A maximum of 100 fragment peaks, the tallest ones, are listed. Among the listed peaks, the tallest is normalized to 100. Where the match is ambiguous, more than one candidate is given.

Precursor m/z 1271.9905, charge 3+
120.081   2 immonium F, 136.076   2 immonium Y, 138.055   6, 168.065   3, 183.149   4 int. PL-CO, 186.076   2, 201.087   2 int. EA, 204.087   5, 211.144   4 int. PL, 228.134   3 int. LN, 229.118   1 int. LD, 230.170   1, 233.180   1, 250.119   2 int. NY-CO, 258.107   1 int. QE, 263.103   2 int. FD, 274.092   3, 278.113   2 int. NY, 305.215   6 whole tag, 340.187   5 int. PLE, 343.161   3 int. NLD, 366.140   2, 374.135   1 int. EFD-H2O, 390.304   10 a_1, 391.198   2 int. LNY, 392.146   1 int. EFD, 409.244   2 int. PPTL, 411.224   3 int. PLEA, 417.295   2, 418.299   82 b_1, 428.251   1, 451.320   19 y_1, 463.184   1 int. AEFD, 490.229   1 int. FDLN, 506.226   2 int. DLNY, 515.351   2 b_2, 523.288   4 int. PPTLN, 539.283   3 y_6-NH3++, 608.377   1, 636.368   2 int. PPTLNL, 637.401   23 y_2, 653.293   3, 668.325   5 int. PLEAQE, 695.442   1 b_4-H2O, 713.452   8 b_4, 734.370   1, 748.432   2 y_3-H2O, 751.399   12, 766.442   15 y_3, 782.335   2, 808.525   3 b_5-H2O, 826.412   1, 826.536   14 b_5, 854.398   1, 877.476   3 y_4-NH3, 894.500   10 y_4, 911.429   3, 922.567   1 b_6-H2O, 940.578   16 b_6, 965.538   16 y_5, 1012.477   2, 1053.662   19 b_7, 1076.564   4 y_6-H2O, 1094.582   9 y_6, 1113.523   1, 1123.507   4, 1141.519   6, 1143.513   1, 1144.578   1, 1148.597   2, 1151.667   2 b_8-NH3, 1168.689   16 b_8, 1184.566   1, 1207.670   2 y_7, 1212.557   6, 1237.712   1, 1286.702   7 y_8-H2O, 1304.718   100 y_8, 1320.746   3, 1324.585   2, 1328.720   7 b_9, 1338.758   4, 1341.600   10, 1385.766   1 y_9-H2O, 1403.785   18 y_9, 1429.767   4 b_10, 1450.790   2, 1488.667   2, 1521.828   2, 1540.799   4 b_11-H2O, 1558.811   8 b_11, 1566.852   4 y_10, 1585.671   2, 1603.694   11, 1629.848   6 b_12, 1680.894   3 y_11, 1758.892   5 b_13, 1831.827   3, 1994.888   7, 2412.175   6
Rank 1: (+304.21)-LPPTLNLDC(+57.02)TEAEFDLNYVPLEAQEWK(+304.21)
Confidence in the match: confident
Formula: C161[13C]14H267N35[15N]4O53S
Error: +0.7 ppm
Source protein: 3-oxoacyl-[acyl-carrier-protein] synthase, mitochondrial (Oxsm, G3V6R7)
Residues: 404-430

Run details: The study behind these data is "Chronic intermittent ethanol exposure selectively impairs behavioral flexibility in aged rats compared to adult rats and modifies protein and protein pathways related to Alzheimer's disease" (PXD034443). Origin (species): Rattus norvegicus. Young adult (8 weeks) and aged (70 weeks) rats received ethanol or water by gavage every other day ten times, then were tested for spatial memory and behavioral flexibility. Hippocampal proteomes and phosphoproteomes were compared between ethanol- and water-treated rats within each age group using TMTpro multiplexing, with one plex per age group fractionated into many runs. Sample details: material: hippocampus; time: aged (70 weeks old at start); tmt mix: ethanol gavage and water gavage rats; fraction: 23. Protein digestion was performed with trypsin. Data were collected on Q Exactive HF.